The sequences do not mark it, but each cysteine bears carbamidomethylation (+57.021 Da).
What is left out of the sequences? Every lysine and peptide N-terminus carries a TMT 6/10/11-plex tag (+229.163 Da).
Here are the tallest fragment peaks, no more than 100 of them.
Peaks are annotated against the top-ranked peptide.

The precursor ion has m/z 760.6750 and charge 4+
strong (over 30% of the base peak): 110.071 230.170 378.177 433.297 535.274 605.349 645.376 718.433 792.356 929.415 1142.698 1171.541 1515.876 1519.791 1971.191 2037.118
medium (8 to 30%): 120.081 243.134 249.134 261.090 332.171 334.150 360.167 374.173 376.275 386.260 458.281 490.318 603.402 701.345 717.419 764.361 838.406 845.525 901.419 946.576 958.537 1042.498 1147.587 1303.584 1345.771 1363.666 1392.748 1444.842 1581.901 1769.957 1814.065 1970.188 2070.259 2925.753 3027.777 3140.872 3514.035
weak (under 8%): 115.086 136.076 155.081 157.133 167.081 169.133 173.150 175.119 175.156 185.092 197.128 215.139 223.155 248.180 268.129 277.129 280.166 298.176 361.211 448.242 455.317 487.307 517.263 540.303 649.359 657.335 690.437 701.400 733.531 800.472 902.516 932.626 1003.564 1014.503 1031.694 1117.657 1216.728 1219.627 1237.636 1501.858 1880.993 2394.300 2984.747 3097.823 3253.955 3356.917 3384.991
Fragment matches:
| m/z | ion |
|---|---|
| 376.275 | y1 +K |
| 433.297 | y2 +G |
| 645.376 | y4 +PD |
| 1117.657 | y6 +KD |
| 1216.728 | y7 +V |
| 1345.771 | y8 +E |
| 1444.842 | y9 +V |
| 1581.901 | y10 +H |
| 1769.957 | y12 +GM |
| 2037.118 | y15 +PGL |
| 458.281 | b2 +EV |
| 605.349 | b3 +F |
| 718.433 | b4 +L |
| 902.516 | b6 +PS |
| 1003.564 | b7 +T |
| 690.437 | a4 |
| 280.166 | int. LPS-H2O |
| 298.176 | int. LPS |
| 701.400 | int. EVKD |
| 110.071 | immonium H |
| 120.081 | immonium F |
| 230.170 | intact tag |
Top candidate: EVFLPSTPGLGMHVEVKDPDGK
Estimated probability: 0.99
Modifications: only the fixed ones
Chemical formula: C129[13C]12H226N29[15N]3O39S
Calculated monoisotopic mass: 3038.6719 Da
Precursor mass error: -0.3 ppm
Share of listed intensity explained: 33%
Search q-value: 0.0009
Species: Homo sapiens
Stretches of unproven order: E1-V2, P5-S6, P8-L10, G11-M12, K17-D18, P19-D20

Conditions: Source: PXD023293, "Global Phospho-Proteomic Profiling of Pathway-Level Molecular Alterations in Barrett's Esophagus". The origin of the sample is Homo sapiens. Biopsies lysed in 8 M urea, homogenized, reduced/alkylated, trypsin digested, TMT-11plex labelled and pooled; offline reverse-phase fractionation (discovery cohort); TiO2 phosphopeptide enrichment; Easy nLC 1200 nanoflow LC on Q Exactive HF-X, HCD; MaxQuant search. Experimental condition: material: esophageal biopsy; multiplexed: Barrett's esophagus, paired adjacent normal and non-Barrett's control biopsies. The protein sample was treated with trypsin for digestion. Instrument | Q Exactive HF-X. Processing: isotope clusters collapsed and converted to charge 1; other peaks left as measured.